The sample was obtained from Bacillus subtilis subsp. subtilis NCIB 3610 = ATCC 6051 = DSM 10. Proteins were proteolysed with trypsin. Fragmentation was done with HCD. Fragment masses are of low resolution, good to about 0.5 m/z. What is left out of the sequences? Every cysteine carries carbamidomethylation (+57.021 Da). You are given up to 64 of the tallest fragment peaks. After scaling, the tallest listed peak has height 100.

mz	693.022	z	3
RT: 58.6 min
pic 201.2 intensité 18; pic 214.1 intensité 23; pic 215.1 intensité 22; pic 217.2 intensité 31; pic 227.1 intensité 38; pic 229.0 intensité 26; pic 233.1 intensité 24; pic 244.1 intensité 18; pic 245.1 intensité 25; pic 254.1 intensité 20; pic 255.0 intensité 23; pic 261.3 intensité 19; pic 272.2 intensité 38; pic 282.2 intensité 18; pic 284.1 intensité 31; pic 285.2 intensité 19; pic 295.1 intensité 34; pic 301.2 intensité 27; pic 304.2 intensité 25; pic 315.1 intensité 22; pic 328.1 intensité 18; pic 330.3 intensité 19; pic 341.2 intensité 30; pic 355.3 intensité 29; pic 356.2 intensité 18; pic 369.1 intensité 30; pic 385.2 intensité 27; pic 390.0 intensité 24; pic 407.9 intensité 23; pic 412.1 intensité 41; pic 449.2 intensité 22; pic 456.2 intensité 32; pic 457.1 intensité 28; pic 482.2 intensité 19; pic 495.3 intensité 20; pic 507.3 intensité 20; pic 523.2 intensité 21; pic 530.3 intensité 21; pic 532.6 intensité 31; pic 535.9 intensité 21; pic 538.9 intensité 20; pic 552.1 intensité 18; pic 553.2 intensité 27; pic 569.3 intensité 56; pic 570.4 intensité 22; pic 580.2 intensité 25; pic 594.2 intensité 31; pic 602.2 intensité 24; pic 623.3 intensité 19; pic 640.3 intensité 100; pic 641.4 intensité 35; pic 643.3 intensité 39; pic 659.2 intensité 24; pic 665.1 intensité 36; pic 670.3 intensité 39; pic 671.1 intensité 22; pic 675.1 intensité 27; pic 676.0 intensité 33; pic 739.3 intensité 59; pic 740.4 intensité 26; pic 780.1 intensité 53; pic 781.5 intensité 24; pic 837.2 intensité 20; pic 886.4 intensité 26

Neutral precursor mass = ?
2076.044 Da, where the mass equals 3 times (m/z − 1.00728).

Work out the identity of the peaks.
ion	m/z
y2-H2O	254.1
y2-NH3	255.0
y2	272.2
b2	295.1
y3	385.2
b3-H2O	390.0
b3	407.9
y4	456.2
b10^2	532.6
y5	569.3
y5 iso1	570.4
y6-NH3	623.3
y6	640.3
y6 iso1	641.4
y7	739.3
y7 iso1	740.4
b7	780.1
b8	837.2
y8	886.4

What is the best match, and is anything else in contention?
1. M(ox)M(ox)ISEGVGPEQFVALALPR	99%

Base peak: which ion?
Ion y6 is the peak at m/z 640.3: the last 6 residues (ALALPR), charge 1+.

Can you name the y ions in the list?
y2, y3, y4, y5, y6, y7 and y8.

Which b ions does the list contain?
b2, b3, b7, b8 and b10.

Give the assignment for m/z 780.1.
It is b7 at m/z 780.1: the first 7 residues (MMISEGV), charge 1+.